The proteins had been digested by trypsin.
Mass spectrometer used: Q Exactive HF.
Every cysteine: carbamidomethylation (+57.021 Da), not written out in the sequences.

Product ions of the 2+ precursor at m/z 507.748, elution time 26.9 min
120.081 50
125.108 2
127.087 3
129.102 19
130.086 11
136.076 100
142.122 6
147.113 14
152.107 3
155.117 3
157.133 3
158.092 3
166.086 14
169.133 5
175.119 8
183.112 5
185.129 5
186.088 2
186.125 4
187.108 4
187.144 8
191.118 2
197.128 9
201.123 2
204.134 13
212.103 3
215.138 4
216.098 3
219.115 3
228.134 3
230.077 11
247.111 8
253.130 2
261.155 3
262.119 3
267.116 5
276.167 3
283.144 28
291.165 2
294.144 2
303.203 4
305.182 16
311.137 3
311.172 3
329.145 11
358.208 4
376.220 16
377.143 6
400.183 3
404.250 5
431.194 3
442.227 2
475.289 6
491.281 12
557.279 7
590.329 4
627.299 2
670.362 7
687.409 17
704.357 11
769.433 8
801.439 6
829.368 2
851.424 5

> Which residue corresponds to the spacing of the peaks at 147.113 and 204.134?
Observed 57.021, residue mass 57.021, matched to glycine (G).

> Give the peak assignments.
  147.113 y1
  204.134 y2
  305.182 y3
  376.220 y4
  475.289 y5
  704.357 y7
  851.424 y8
  311.137 b2
  129.102 y1-18
  130.086 y1-17
  186.125 y2-18
  187.108 y2-17
  358.208 y4-18
  283.144 a2
  230.077 int. ND
  262.119 int. FN
  329.145 int. NDV
  377.143 int. FND
  400.183 int. NDVA
  120.081 immonium F
  136.076 immonium Y

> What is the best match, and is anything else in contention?
YFNDVATGK
Chance of being right: 99%
Alternatives: none

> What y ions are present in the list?
y1, y2, y3, y4, y5, y7 and y8.

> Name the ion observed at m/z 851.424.
For m/z 851.424, the assignment is y8: the last 8 residues (FNDVATGK), charge 1+.

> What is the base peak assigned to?
It is immonium Y at m/z 136.076: the immonium ion of tyrosine.